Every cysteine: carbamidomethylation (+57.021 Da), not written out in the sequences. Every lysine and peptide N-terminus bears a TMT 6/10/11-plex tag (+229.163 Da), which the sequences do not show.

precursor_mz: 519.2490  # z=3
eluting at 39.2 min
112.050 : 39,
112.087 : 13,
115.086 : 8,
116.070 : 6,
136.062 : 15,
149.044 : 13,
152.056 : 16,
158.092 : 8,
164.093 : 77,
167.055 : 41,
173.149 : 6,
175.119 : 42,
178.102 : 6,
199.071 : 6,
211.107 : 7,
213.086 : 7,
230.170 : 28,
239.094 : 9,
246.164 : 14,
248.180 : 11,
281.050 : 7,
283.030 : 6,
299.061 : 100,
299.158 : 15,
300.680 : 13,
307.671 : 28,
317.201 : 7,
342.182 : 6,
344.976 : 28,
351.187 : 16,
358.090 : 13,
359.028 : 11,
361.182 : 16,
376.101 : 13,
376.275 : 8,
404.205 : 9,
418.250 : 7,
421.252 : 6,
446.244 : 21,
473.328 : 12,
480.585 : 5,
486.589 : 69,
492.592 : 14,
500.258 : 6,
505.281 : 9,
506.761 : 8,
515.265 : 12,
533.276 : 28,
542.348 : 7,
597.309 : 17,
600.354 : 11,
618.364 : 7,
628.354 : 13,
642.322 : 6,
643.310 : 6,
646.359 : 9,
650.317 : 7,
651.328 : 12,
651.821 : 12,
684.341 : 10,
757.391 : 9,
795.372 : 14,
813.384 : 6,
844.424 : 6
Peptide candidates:
1. SESLES[+79.9663]PRGER [0.75]
2. SES[+79.9663]LESPRGER [0.25]
Precursor neutral mass: 1554.725 Da
Interpreted peaks (best match):
112.050 : 39 <unassigned>,
112.087 : 13 <immonium R-NH3>,
115.086 : 8 <unassigned>,
116.070 : 6 <unassigned>,
136.062 : 15 <unassigned>,
149.044 : 13 <unassigned>,
152.056 : 16 <unassigned>,
158.092 : 8 <y1-NH3>,
164.093 : 77 <unassigned>,
167.055 : 41 <unassigned>,
173.149 : 6 <unassigned>,
175.119 : 42 <y1>,
178.102 : 6 <unassigned>,
199.071 : 6 <unassigned>,
211.107 : 7 <unassigned>,
213.086 : 7 <unassigned>,
230.170 : 28 <cleaved tag>,
239.094 : 9 <unassigned>,
246.164 : 14 <unassigned>,
248.180 : 11 <unassigned>,
281.050 : 7 <unassigned>,
283.030 : 6 <unassigned>,
299.061 : 100 <unassigned>,
299.158 : 15 <y5-NH3^2>,
300.680 : 13 <unassigned>,
307.671 : 28 <y5^2>,
317.201 : 7 <b1>,
342.182 : 6 <y6-H3PO4^2>,
344.976 : 28 <unassigned>,
351.187 : 16 <unassigned>,
358.090 : 13 <unassigned>,
359.028 : 11 <unassigned>,
361.182 : 16 <y3>,
376.101 : 13 <unassigned>,
376.275 : 8 <unassigned>,
404.205 : 9 <unassigned>,
418.250 : 7 <a2>,
421.252 : 6 <unassigned>,
446.244 : 21 <b2>,
473.328 : 12 <unassigned>,
480.585 : 5 <unassigned>,
486.589 : 69 <parent-H3PO4^3>,
492.592 : 14 <unassigned>,
500.258 : 6 <y4-NH3>,
505.281 : 9 <a3>,
506.761 : 8 <y9-H3PO4^2>,
515.265 : 12 <b3-H2O>,
533.276 : 28 <b3>,
542.348 : 7 <unassigned>,
597.309 : 17 <y5-NH3>,
600.354 : 11 <unassigned>,
618.364 : 7 <a4>,
628.354 : 13 <b4-H2O>,
642.322 : 6 <b10-H3PO4^2>,
643.310 : 6 <unassigned>,
646.359 : 9 <b4>,
650.317 : 7 <unassigned>,
651.328 : 12 <unassigned>,
651.821 : 12 <unassigned>,
684.341 : 10 <unassigned>,
757.391 : 9 <b5-H2O>,
795.372 : 14 <unassigned>,
813.384 : 6 <unassigned>,
844.424 : 6 <b6-H3PO4>

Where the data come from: Sample source (organism): Homo sapiens. Proteolytic enzyme: trypsin. Analysis was carried out on Q Exactive.